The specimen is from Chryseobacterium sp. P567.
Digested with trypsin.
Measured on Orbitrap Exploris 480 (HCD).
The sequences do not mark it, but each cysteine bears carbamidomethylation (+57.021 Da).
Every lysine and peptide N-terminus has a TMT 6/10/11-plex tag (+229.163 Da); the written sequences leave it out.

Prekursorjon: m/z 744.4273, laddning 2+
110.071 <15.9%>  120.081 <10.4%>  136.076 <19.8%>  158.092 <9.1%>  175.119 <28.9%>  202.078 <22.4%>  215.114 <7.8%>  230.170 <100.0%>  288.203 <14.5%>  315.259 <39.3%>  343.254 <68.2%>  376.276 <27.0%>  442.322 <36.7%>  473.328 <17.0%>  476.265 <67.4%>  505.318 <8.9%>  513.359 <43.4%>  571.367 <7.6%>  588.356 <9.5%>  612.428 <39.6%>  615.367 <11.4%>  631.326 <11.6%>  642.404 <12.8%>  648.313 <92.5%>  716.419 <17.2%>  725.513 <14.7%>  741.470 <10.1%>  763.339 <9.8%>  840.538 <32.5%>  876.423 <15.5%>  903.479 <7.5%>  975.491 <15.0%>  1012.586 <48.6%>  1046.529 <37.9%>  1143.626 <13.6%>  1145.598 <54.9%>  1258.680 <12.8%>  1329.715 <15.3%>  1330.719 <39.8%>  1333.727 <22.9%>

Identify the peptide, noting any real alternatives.
IVAVLN[Deamidated]GDMIGR
Posterior probability: 0.99

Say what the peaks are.
y1-NH3 (158.092), y1 (175.119), y2-NH3 (215.114), cleaved tag (230.170), a1 (315.259), b1 (343.254), b2 (442.322), y4 (476.265), b3 (513.359), b4 (612.428), y6 (648.313), b5 (725.513), y7 (763.339), b6 (840.538), y8 (876.423), y9 (975.491), b8 (1012.586), y10 (1046.529), b9 (1143.626), y11 (1145.598)